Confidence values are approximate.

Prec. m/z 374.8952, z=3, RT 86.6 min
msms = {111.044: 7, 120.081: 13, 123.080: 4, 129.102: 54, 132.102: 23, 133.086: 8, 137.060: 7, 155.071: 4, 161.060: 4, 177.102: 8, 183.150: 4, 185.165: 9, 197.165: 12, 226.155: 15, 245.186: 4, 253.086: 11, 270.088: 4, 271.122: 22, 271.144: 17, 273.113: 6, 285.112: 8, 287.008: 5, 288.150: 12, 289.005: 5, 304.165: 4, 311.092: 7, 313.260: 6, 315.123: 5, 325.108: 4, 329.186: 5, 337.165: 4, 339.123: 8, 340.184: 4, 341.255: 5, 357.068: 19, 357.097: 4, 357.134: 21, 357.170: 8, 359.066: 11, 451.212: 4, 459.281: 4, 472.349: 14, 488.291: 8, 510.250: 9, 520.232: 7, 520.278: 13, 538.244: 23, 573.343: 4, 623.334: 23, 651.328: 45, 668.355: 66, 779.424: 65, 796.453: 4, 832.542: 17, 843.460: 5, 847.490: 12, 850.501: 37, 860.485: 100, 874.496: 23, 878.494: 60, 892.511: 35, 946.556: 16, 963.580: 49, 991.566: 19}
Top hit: MRYSLKVLL
Certainty: high, 99%
Could also be: nothing close
Molecular formula: C52H91N13O12S
Theoretical neutral mass: 1121.6631 Da
Error: +0.6 ppm
Bond coverage: 7 of 8
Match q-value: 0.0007
Species: Homo sapiens
Observed mass: 1121.664 Da
Order not fixed by the main ion series: M1-R2
Interpreted peaks:
132.102 → y1
245.186 → y2
271.122 → b2-NH3
288.150 → b2
341.255 → internal-LKV
451.212 → b3
472.349 → y4
510.250 → a4
520.232 → b4-H2O
538.244 → b4
623.334 → a5
651.328 → b5
779.424 → b6
850.501 → a7
860.485 → b7-H2O
878.494 → b7

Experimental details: Organism(s): Homo sapiens. Which protease was used? None; the peptides were measured undigested. The experiment used Orbitrap Ascend as its mass spectrometer.